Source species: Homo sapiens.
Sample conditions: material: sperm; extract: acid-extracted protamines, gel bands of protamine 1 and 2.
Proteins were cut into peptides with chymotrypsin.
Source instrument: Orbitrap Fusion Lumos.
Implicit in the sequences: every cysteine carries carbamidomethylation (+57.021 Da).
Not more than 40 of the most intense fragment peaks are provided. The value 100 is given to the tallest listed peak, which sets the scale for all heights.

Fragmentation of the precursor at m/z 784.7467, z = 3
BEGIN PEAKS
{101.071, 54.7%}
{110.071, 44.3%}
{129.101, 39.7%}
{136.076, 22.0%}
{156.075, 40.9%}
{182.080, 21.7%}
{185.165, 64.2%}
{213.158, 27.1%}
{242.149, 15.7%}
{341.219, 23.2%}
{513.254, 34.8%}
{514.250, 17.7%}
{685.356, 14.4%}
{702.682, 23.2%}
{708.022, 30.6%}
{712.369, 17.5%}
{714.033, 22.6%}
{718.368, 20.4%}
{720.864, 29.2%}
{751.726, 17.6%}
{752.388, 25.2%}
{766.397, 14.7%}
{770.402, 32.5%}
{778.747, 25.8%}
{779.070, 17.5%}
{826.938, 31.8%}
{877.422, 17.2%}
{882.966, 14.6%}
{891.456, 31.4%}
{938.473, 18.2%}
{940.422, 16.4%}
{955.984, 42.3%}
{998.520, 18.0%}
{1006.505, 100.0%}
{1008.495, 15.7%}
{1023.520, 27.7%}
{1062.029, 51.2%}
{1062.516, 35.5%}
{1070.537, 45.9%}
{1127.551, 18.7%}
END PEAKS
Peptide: VLQTEELVANKQQRETKNSH (prob. 99%)
PTMs: none; Chemical formula: C98H166N32O35; Precursor error: -0.5 ppm; Bond coverage: 11 of 19; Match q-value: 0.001; Observed mass: 2351.218 Da; Cleavage: one end was not made by the enzyme; Order not shown by the fragments: N10-K11, Q12-S19
Peak annotations: 101.071 is Q immonium | 110.071 is H immonium | 156.075 is y1 | 185.165 is a2 | 213.158 is b2 | 242.149 is LQ internal | 341.219 is b3 | 685.356 is y11^2 | 720.864 is y12^2 | 751.726 is y19^3 | 770.402 is y13^2 | 778.747 is parent-H2O^3 | 779.070 is parent-NH3^3 | 826.938 is y14^2 | 891.456 is y15^2 | 955.984 is y16^2 | 1006.505 is y17^2 | 1062.029 is y18-NH3^2 | 1070.537 is y18^2 | 1127.551 is y9